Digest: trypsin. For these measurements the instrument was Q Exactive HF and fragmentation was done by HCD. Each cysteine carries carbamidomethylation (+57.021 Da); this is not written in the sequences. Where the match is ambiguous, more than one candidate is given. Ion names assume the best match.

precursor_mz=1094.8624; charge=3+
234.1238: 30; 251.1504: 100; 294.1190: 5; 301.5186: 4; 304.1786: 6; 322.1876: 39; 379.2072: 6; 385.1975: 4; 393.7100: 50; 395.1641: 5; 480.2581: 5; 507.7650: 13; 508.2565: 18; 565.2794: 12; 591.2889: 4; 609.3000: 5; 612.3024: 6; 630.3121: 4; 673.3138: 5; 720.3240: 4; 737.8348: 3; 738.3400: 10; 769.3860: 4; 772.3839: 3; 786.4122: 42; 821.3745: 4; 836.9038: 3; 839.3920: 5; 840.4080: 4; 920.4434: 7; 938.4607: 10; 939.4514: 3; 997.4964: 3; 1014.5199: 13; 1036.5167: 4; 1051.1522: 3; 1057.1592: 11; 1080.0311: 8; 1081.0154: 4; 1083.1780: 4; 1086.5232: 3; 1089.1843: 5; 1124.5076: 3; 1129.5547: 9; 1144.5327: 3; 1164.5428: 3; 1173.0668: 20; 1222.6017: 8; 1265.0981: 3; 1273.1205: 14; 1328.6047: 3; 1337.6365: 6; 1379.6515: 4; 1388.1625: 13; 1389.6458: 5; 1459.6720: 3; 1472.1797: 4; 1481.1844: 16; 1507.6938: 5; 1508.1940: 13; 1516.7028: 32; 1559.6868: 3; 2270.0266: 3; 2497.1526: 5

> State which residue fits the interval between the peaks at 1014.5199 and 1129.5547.
The interval measures 115.0348 and matches aspartate (D), residue mass 115.0269.

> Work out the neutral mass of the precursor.
The neutral mass is 3281.565 Da, from (m/z − 1.00728) × 3.

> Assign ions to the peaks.
251.1504: b2
393.7100: y6++
786.4122: y6
322.1876: b3
1516.7028: y28++
1173.0668: y21++
508.2565: b5
1481.1844: y27++
1273.1205: y23++
1508.1940: y28-NH3++
507.7650: y8++
1388.1625: y25++
1014.5199: y8
565.2794: y9++
1057.1592: y29+++
938.4607: b9
738.3400: b7
1129.5547: y9
1080.0311: y19++
1222.6017: y22++
920.4434: b9-H2O
1337.6365: y24++
304.1786: b3-H2O
379.2072: b4
609.3000: b6
480.2581: a5
1089.1843: prec-NH3+++
2497.1526: b24
839.3920: b8
673.3138: y11++
1507.6938: y28-H2O++
769.3860: y6-NH3
720.3240: b7-H2O
1036.5167: y18++
1472.1797: y27-H2O++
821.3745: b8-H2O
1379.6515: y25-NH3++
591.2889: b6-H2O
385.1975: y6-NH3++
997.4964: y8-NH3
1124.5076: b11
1144.5327: y20++
1328.6047: y11-NH3
737.8348: y12++
1164.5428: y21-NH3++
836.9038: y14++

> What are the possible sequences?
LHAGETETVGESGTQIVVETDDIDHFGNRR [99%]